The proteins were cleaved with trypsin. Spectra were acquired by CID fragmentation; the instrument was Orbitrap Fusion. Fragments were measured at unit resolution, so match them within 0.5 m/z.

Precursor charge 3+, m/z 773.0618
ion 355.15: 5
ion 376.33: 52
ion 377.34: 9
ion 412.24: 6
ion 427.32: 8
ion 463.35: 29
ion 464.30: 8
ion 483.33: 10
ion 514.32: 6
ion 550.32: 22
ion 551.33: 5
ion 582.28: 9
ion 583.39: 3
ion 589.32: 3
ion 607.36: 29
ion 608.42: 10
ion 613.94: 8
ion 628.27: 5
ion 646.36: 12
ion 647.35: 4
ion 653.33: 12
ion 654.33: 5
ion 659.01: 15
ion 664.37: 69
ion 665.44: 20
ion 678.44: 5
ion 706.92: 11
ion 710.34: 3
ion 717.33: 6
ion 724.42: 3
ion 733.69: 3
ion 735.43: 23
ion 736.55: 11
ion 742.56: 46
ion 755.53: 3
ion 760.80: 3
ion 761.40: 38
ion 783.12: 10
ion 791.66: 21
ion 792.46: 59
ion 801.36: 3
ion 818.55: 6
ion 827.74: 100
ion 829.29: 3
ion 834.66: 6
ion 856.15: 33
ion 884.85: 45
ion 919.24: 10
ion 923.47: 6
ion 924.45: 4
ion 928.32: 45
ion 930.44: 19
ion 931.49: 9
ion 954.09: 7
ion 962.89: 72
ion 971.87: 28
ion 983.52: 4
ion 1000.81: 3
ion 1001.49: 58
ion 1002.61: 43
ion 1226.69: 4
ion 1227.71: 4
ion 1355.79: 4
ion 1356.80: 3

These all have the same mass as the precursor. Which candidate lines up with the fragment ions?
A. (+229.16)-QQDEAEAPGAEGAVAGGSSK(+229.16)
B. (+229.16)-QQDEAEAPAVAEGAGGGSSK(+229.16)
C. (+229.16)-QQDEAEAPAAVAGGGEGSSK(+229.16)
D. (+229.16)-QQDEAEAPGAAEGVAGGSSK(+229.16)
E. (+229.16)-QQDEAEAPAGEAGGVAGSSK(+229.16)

Chosen: A ((+229.16)-QQDEAEAPGAEGAVAGGSSK(+229.16)). In terms of matched b and y ions, the counts are 15 for A, 10 for B, 9 for C, 13 for D and 13 for E.

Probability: 99%
Ions assigned: 376.33 is y1 | 463.35 is y2 | 550.32 is y3 | 607.36 is y4 | 664.37 is y5 | 735.43 is y6 | 582.28 is y11 2+ | 659.01 is y13 2+ | 801.36 is b5 | 930.44 is b6 | 1001.49 is b7 | 1226.69 is b10 | 613.94 is b10 2+ | 1355.79 is b11 | 678.44 is b11 2+ | 706.92 is b12 2+ | 742.56 is b13 2+ | 827.74 is b15 2+ | 856.15 is b16 2+ | 884.85 is b17 2+ | 928.32 is b18 2+ | 589.32 is y4-H2O | 646.36 is y5-H2O | 717.33 is y6-H2O | 983.52 is b7-H2O | 783.12 is b14-H2O 2+ | 818.55 is b15-H2O 2+ | 919.24 is b18-H2O 2+ | 377.34 is y1 isotope | 464.30 is y2 isotope | 551.33 is y3 isotope | 608.42 is y4 isotope | 665.44 is y5 isotope | 736.55 is y6 isotope | 931.49 is b6 isotope | 1002.61 is b7 isotope | 1356.80 is b11 isotope